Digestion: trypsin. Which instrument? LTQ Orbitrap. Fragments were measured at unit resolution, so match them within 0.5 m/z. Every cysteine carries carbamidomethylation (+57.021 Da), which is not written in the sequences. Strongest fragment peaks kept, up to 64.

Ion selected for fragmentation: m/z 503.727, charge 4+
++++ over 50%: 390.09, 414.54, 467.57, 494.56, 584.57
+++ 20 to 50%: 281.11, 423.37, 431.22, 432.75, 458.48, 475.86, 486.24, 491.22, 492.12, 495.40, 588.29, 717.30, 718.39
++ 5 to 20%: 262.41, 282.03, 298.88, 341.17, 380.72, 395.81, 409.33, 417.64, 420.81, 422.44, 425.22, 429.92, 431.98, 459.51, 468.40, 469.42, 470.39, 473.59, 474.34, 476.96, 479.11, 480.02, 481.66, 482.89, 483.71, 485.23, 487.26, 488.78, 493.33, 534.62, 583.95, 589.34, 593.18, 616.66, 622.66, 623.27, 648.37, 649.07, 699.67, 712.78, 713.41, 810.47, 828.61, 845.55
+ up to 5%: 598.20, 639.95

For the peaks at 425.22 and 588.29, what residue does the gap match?
The gap is 163.07, which matches tyrosine (Y), residue mass 163.06.

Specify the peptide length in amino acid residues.
Peptide length = 16 residues.

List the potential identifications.
#1 HGM(+15.99)KEEVPGWQEYYDK (prob. 0.95)

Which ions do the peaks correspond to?
b10 3+ 390.09; b7 2+ 414.54; y6 2+ 423.37; y3 425.22; b11 3+ 432.75; b12 3+ 475.86; b9 2+ 491.22; b10 2+ or b14 3+ 584.57; y4 588.29; y4 M+1 589.34; y9 2+ 593.18; b11 2+ 648.37; b12 2+ 712.78; y5 717.30; y5 M+1 718.39; y6 845.55

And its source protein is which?
Elongation factor 2 (EFT1, P32324), residues 826 to 841.

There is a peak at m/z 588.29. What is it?
For m/z 588.29, the assignment is y4: the last 4 residues (YYDK), charge 1+.

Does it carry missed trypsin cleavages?
Yes, 1: after K4.

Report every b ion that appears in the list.
b7, b9, b10, b11 and b12.